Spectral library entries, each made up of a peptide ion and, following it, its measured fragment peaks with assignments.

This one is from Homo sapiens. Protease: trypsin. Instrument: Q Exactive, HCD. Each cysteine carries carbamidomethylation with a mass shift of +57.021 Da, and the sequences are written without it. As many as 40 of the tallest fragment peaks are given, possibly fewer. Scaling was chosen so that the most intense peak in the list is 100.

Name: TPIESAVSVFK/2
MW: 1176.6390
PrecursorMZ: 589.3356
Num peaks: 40
84.045 8 imm. E-H2O
84.082 18 imm. K-NH3
86.097 100 imm. L/I
101.073 10
102.056 6 imm. E
110.073 14
115.088 5
120.082 87 imm. F
129.104 22 y1-H2O
130.086 10 y1-NH3
136.077 37
147.115 28 y1
169.135 7
171.115 14 a2
175.121 10
183.151 17 int. PI-CO
199.109 7 b2
201.127 8
211.147 10 int. PI
226.120 10
229.117 5
233.169 8
276.138 7
294.185 9 y2
322.192 8
357.254 19
471.293 6
519.282 8
538.810 9 y10^2+
539.341 13
572.349 21
580.324 7 precursor-H2O^2+
683.377 10
700.410 10
737.427 11 y7
802.461 6
866.478 17 y8
979.535 9
980.598 6
1037.548 7
Assignment confidence: 0.99

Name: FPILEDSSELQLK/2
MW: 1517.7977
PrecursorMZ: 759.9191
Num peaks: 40
120.082 62 imm. F
129.103 32 y1-H2O
130.088 15 y1-NH3
136.077 32
147.115 32 y1
159.093 23
175.121 15
183.151 48 int. PI-CO
185.167 21
199.181 25
211.146 39 int. PI
213.163 16
217.135 52 a2
230.079 44
242.154 15 int. LQ
245.131 71 b2
251.108 16
260.200 20 y2
324.233 19 int. PIL
358.223 29 b3
458.202 17
459.197 15
620.344 19
647.352 21
686.384 46 y12^2+
688.385 15
804.456 19 y7
834.431 19
919.480 45 y8
929.530 16
930.543 22
947.503 19
955.531 21
993.541 19
1048.521 68 y9
1144.558 15
1161.612 100 y10
1162.583 42
1175.612 15
1274.689 38 y11
Assignment confidence: 0.99